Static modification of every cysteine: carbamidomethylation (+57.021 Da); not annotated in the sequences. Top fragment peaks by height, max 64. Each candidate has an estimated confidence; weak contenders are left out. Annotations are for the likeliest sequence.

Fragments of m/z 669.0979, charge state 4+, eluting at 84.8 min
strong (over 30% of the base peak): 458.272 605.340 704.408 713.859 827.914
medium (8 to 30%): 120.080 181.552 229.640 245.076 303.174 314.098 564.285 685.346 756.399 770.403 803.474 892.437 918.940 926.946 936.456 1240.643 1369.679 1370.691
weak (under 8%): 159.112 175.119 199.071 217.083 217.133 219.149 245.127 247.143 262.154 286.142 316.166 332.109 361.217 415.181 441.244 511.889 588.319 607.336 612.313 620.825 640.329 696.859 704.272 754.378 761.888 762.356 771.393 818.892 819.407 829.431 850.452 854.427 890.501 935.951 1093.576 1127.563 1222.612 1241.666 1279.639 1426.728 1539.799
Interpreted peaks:
| m/z | ion |
|---|---|
| 175.119 | y1 +R |
| 262.154 | y2 +S |
| 361.217 | y3 +V |
| 458.272 | y4 +P |
| 229.640 | y4^2 |
| 605.340 | y5 +F |
| 303.174 | y5^2 |
| 704.408 | y6 +V |
| 803.474 | y7 +V |
| 890.501 | y8 +S |
| 245.127 | b2 +FP |
| 316.166 | b3 +A |
| 850.452 | b8 |
| 1127.563 | b10 +YN |
| 564.285 | b10^2 |
| 1240.643 | b11 +I |
| 620.825 | b11^2 |
| 1369.679 | b12 +E |
| 685.346 | b12^2 |
| 1426.728 | b13 +G |
| 713.859 | b13^2 |
| 1539.799 | b14 +I |
| 770.403 | b14^2 |
| 827.914 | b15^2 +D |
| 892.437 | b16^2 +E |
| 935.951 | b17^2 +S |
| 441.244 | y4-17 |
| 588.319 | y5-17 |
| 612.313 | b11-17^2 |
| 761.888 | b14-17^2 |
| 819.407 | b15-17^2 |
| 926.946 | b17-18^2 |
| 217.133 | a2 |
| 199.071 | int(ES-18) |
| 217.083 | int(ES) |
| 219.149 | int(VF-28) |
| 245.076 | int(DE) |
| 247.143 | int(VF) |
| 286.142 | int(GID) |
| 314.098 | int(DES-18) |
| 332.109 | int(DES) |
| 415.181 | int(EGID) |
| 120.080 | imm(F) |
| 936.456 | b17^2 iso1 |
| 1370.691 | b12 iso1 |
Top hit: FPANGLLHYNIEGIDESVVFPVSR - firm, 99%
Elemental formula: C123H185N31O36; Calculated mass: 2672.3599 Da; Precursor error: +1.0 ppm; Matched intensity: 85%; Bond coverage: 17 of 23; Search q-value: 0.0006; Order not shown by the fragments: F1-P2, N4-H8, Y9-N10

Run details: Organism of origin: Lepeophtheirus salmonis. Sample details: material: cement (egg string material); time: adult female; extract: SDS-PAGE gel band at 100 kDa. Proteins were subjected to digestion with trypsin. Instrument used: Orbitrap Eclipse. Fragmentation used: HCD.